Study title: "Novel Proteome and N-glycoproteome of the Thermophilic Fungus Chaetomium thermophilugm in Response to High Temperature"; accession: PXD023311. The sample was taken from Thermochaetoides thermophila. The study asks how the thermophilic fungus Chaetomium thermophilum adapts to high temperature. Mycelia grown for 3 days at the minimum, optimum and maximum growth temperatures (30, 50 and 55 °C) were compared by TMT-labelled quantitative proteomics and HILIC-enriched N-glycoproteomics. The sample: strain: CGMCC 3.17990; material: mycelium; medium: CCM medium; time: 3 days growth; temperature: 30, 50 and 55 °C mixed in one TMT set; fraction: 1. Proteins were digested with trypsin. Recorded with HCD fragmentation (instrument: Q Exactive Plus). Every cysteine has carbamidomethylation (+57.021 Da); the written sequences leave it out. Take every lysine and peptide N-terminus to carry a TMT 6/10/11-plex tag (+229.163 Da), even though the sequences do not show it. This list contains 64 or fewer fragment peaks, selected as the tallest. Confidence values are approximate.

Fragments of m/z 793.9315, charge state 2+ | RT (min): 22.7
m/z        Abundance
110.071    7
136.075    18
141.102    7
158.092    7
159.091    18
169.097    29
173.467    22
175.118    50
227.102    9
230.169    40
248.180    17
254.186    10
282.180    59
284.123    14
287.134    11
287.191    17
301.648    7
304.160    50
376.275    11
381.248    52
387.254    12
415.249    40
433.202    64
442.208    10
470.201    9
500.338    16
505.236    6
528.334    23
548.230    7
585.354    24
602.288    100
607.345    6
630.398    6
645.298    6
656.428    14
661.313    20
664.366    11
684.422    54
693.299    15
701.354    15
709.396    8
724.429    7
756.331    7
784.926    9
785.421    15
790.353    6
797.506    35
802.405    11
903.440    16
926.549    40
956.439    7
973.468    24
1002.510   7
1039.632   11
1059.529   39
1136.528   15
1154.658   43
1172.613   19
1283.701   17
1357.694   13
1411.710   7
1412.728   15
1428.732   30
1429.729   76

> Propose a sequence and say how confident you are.
GQIGVIELDEER [99%]

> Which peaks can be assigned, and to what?
175.118 y(1); 304.160 y(2); 433.202 y(3); 548.230 y(4); 661.313 y(5); 790.353 y(6); 903.440 y(7); 1002.510 y(8); 1059.529 y(9); 1172.613 y(10); 287.191 b(1); 415.249 b(2); 528.334 b(3); 585.354 b(4); 684.422 b(5); 797.506 b(6); 926.549 b(7); 1039.632 b(8); 1154.658 b(9); 1283.701 b(10); 158.092 y(1)-NH3; 287.134 y(2)-NH3; 387.254 a(2); 500.338 a(3); 656.428 a(5); 784.926 parent-H2O++; 785.421 parent-NH3++; 230.169 whole tag